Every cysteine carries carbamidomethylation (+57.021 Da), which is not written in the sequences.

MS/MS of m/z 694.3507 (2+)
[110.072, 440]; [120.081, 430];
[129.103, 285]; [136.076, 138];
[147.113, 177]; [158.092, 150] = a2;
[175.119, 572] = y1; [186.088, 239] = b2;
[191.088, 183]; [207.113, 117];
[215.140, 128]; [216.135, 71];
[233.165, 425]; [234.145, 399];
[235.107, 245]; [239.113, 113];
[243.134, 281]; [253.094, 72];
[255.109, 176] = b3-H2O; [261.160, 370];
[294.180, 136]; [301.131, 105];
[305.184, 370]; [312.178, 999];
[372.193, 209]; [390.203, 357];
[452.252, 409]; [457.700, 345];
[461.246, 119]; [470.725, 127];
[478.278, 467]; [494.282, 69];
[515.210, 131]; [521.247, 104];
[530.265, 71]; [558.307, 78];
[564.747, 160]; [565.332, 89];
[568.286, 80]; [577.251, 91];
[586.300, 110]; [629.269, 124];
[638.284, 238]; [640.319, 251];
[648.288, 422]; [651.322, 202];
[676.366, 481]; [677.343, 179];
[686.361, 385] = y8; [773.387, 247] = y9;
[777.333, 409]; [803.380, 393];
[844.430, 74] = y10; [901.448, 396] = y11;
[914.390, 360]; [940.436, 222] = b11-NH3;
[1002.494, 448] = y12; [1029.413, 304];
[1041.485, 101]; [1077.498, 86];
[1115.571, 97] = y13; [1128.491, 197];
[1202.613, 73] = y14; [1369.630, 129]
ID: NASLTGASPSAGGAAR, probability 0.99
Modifications: none
Formula: C55H94N20O22
Calculated monoisotopic mass: 1386.6852 Da
Share of listed intensity explained: 20%
Backbone bonds with an ion: 8 of 15
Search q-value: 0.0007
Protein: Oxytetracycline polyketide synthase acyl carrier protein (SRIMR7_02405, A0ABY3YSS7)
Position in protein: 78-93

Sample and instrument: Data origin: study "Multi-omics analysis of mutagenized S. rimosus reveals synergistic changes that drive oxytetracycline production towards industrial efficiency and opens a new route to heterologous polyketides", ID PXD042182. The material is from Streptomyces rimosus subsp. rimosus. Conditions of this sample: material: cells. The protease used was trypsin. Acquisition was done on Q Exactive HF. The peak lists were processed by MaxQuant, which moves fragments of known charge to their 1+ m/z.